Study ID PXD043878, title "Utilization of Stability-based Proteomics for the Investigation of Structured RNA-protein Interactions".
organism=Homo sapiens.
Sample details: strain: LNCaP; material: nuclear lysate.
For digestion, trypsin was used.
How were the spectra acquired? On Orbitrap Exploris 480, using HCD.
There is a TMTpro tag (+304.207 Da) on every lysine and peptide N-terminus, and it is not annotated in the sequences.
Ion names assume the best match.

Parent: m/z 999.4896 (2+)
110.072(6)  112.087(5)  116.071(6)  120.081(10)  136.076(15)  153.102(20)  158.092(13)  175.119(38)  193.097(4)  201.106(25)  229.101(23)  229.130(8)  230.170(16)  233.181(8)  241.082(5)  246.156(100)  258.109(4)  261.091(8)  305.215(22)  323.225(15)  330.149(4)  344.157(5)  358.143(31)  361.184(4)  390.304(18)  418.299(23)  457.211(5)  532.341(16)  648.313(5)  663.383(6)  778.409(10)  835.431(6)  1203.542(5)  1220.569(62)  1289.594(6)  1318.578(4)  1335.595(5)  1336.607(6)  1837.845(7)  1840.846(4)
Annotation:
175.119,y1 +R
246.156,y2 +A
361.184,y3 +D
648.313,y6 +GMV
1220.569,y12
1335.595,y13 +N[+0.9840]
418.299,b1 +I
532.341,b2 +N
663.383,b3 +M
778.409,b4 +N[+0.9840]
835.431,b5 +G
158.092,y1-NH3
229.130,y2-NH3
344.157,y3-NH3
1203.542,y12-NH3
1318.578,y13-NH3
390.304,a1
112.087,immonium R-NH3
305.215,tag ion
1336.607,y13 iso1
Sequences that fit: {"INMN[+0.9840]GINNSSGMVDAR": "99%"}
Mods: deamidation on N4
Chemical formula: C74[13C]7H137N23[15N]2O29S2
Monoisotopic mass: 1996.9631 Da
Matched intensity: 62%
Bonds covered: 9 of 15
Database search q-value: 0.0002
Protein: Ubiquitin-conjugating enzyme E2 variant 2 (UBE2V2, Q15819)
Position in protein: 86-101
Stretches of unproven order: I6-S10, G11-V13